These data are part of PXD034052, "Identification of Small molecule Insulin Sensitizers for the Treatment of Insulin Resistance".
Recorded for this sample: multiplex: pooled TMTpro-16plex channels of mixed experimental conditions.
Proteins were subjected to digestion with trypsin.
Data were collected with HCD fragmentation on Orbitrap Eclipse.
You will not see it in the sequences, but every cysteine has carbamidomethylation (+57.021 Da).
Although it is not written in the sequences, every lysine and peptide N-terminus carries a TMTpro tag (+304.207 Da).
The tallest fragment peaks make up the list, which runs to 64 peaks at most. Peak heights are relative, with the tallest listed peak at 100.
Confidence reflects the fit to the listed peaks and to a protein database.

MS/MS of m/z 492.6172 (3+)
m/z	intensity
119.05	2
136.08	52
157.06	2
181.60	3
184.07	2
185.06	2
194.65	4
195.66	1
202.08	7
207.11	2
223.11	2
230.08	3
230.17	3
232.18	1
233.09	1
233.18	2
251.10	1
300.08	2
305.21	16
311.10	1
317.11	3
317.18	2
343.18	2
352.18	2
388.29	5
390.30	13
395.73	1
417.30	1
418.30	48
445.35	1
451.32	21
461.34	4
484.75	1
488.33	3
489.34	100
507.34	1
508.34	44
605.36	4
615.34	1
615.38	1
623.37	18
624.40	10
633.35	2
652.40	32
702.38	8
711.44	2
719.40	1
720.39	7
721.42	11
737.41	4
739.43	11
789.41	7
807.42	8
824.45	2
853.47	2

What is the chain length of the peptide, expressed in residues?
Length: 8 residues.

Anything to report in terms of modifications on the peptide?
Negative.

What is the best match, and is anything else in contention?
IAYSNDGK
Certainty: confident, 99%

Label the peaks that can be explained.
136.08,imm(Y)
184.07,int. SN-H2O
202.08,int. SN
223.11,int. YS-CO
230.08,int. ND
233.09,int. YS-H2O
251.10,int. YS
305.21,intact tag
317.11,int. SND
390.30,a1
418.30,b1
451.32,y1
461.34,a2
489.34,b2
508.34,y2
605.36,y3-H2O
623.37,y3
624.40,a3
652.40,b3
711.44,a4
719.40,y4-H2O
720.39,y4-NH3
721.42,b4-H2O
737.41,y4
739.43,b4
807.42,y5-NH3
824.45,y5
853.47,b5